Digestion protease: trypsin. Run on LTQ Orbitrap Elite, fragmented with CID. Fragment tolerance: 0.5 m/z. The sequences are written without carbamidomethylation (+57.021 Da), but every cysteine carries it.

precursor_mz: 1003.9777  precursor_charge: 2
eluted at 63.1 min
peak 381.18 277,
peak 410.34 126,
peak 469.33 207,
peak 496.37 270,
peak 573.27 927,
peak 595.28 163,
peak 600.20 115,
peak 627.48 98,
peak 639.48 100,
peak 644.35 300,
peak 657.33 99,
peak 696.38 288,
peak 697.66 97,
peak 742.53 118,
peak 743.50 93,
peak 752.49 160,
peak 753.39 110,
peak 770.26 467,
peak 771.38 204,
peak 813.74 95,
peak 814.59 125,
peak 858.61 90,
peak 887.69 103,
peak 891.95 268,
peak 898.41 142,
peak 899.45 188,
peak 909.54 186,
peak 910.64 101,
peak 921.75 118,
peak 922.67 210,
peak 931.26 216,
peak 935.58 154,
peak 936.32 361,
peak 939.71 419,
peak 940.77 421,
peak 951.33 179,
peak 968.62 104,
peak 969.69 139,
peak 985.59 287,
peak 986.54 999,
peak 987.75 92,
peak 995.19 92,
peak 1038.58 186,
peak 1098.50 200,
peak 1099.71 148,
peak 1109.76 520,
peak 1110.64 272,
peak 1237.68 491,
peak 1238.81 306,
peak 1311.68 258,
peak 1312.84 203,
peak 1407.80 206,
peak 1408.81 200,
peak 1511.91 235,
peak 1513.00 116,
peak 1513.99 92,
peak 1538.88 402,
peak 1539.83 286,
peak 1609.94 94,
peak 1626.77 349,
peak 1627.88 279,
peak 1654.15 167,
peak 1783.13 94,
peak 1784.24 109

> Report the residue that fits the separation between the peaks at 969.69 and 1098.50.
Observed difference: 128.81. Matching residue: glutamate (E). Residue mass: 129.04.

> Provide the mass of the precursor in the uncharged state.
A neutral mass of 2005.941 Da follows from (m/z − 1.00728) × 2.

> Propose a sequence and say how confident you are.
{"HSEDMGIKAENVTVDFSK": "very strong"}

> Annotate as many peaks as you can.
y10 1109.76, y11 1237.68, b7 or y14^2+ 770.26, y14 1538.88, b15 1626.77, y11 13C 1238.81, y6 696.38, y14 13C 1539.83, b15 13C 1627.88, y3 381.18, y10 13C 1110.64, y4 496.37, y16^2+ 891.95, b12 1311.68, b14 1511.91, b4 469.33, y13 1407.80, b12 13C 1312.84, b10 1098.50, y13 13C 1408.81, y9 1038.58, y8 909.54, y5 595.28, b7-H2O 752.49, y17^2+ 935.58, b8 898.41, b9 969.69, a7 742.53, b14 13C 1513.00, b5 600.20, y16 13C 1784.24, b16^2+ 887.69, y8 13C 910.64, b6-H2O 639.48, b6 657.33, y16 1783.13, b15-NH3 1609.94, p-H2O^2+ 995.19

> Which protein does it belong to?
Dihydrolipoyl dehydrogenase (HNR31_000918, A0A7W0BXL3), residues 70 to 87.